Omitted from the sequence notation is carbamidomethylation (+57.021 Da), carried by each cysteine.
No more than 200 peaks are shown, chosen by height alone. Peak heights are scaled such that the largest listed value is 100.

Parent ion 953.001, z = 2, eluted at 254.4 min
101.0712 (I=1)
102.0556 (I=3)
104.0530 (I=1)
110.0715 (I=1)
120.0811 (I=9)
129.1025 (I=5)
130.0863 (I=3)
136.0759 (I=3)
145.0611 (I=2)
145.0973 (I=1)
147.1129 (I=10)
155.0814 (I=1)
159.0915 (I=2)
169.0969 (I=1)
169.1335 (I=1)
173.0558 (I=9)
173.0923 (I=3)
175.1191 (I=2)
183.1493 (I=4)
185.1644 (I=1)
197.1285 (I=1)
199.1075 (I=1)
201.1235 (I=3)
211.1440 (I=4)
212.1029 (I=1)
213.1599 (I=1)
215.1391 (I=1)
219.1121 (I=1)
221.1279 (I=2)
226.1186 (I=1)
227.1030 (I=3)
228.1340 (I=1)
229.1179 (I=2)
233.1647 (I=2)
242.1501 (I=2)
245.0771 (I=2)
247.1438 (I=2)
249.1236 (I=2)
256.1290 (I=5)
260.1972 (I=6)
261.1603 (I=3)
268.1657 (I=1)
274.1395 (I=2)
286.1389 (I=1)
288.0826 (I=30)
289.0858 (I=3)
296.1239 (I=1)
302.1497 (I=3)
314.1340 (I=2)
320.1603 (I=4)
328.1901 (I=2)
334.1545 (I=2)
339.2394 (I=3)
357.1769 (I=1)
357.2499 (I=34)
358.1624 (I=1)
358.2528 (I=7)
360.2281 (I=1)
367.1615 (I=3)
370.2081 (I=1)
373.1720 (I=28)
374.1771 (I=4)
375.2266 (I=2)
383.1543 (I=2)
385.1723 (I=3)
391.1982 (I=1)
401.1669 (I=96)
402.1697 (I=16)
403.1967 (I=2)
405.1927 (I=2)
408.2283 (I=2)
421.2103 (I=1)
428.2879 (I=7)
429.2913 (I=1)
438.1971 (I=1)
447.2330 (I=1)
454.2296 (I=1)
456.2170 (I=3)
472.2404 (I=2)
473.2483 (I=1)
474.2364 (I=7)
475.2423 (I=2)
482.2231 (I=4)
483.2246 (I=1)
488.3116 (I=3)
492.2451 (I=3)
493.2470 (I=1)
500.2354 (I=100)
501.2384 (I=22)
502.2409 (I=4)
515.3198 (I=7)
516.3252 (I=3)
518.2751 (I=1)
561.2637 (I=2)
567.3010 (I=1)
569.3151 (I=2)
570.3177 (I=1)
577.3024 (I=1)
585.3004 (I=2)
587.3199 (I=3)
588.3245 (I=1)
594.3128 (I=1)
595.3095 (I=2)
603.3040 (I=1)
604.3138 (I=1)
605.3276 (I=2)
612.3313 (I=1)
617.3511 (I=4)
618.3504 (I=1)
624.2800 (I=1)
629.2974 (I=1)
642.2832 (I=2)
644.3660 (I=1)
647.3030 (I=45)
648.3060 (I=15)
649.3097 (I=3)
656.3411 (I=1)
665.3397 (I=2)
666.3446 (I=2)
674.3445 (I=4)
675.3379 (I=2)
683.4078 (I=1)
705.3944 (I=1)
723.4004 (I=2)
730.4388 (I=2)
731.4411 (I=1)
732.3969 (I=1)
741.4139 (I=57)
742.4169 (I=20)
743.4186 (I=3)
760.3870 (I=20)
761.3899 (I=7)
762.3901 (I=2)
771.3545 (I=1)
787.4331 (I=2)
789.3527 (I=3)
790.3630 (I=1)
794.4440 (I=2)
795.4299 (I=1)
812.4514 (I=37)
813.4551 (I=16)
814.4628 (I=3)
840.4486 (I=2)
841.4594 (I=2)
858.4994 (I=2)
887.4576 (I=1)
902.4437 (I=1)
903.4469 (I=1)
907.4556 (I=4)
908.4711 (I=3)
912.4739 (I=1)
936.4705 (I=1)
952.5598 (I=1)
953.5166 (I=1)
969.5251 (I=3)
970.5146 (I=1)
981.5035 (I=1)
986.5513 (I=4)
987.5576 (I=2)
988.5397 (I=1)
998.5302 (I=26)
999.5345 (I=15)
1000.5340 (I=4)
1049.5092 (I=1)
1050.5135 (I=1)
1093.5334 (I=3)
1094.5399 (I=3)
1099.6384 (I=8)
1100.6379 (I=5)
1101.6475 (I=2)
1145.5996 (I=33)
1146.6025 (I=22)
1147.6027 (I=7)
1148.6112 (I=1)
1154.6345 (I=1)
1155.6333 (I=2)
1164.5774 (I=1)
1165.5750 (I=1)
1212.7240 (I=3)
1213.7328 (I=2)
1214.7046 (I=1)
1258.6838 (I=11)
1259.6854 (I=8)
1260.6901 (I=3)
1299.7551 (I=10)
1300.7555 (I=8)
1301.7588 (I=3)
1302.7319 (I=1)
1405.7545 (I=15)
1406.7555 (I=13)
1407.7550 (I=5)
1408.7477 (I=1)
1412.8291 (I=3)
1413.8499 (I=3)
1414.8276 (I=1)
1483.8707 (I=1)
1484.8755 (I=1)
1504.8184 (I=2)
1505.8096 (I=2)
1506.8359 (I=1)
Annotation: 147.11 -> y1 +K, 260.20 -> y2 +L, 357.25 -> y3 +P, 428.29 -> y4 +A, 515.32 -> y5 +S, 644.37 -> y6 +E, 741.41 -> y7 +P, 812.45 -> y8 +A, 998.53 -> y9 +W, 1145.60 -> y10 +F, 1258.68 -> y11 +I, 1405.75 -> y12 +F, 1504.82 -> y13 +V, 173.06 -> b1 +[+43.0058]-E, 288.08 -> b2 +D, 401.17 -> b3 +L, 500.24 -> b4 +V, 647.30 -> b5 +F, 760.39 -> b6 +I, 907.46 -> b7 +F, 1093.53 -> b8 +W, 1164.58 -> b9 +A, 129.10 -> y1-H2O, 130.09 -> y1-NH3, 339.24 -> y3-H2O, 723.40 -> y7-H2O, 794.44 -> y8-H2O, 795.43 -> y8-NH3, 981.50 -> y9-NH3, 383.15 -> b3-H2O, 482.22 -> b4-H2O, 629.30 -> b5-H2O, 145.06 -> a1, 373.17 -> a3, 472.24 -> a4, 732.40 -> a6, 169.10 -> internal AP, 183.15 -> internal PL-CO, 185.16 -> internal LV-CO, 199.11 -> internal PE-CO, 201.12 -> internal DL-CO, 211.14 -> internal PL, 213.16 -> internal LV, 227.10 -> internal PE, 229.12 -> internal DL, 233.16 -> internal FI-CO, 247.14 -> internal VF, 256.13 -> internal SAP, 261.16 -> internal FI, 296.12 -> internal PES-H2O, 314.13 -> internal PES, 334.15 -> internal FW, 360.23 -> internal LVF, 385.17 -> internal APES, 405.19 -> internal FWA, 408.23 -> internal FIF, 518.28 -> internal IFWA, 595.31 -> internal PESAPL, 102.06 -> immonium E, 120.08 -> immonium F, 159.09 -> immonium W, 289.09 -> b2 13C, 358.25 -> y3 13C, 374.18 -> a3 13C, 402.17 -> b3 13C, 429.29 -> y4 13C, 473.25 -> a4 13C, 483.22 -> b4-H2O 13C, 501.24 -> b4 13C, 502.24 -> b4 13C2, 516.33 -> y5 13C, 648.31 -> b5 13C, 649.31 -> b5 13C2, 742.42 -> y7 13C, 743.42 -> y7 13C2, 761.39 -> b6 13C, 762.39 -> b6 13C2, 813.46 -> y8 13C, 814.46 -> y8 13C2, 999.53 -> y9 13C, 1000.53 -> y9 13C2, 1094.54 -> b8 13C, 1146.60 -> y10 13C, 1147.60 -> y10 13C2, 1148.61 -> y10 13C3, 1165.58 -> b9 13C, 1259.69 -> y11 13C, 1260.69 -> y11 13C2, 1406.76 -> y12 13C, 1407.76 -> y12 13C2, 1408.75 -> y12 13C3, 1505.81 -> y13 13C
Interpretation: [+43.0058]-EDLVFIFWAPESAPLK
Match confidence: 0.99
Could also be: none
PTMs: carbamylation on the N-terminus
Matched intensity: 81%
Backbone bonds with an ion: 15 of 15
Order not shown by the fragments: none

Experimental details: The origin of the sample is Homo sapiens. The sample: material: cell line; strain: SNU119. Enzyme used for proteolysis: trypsin. Fragmentation method: HCD.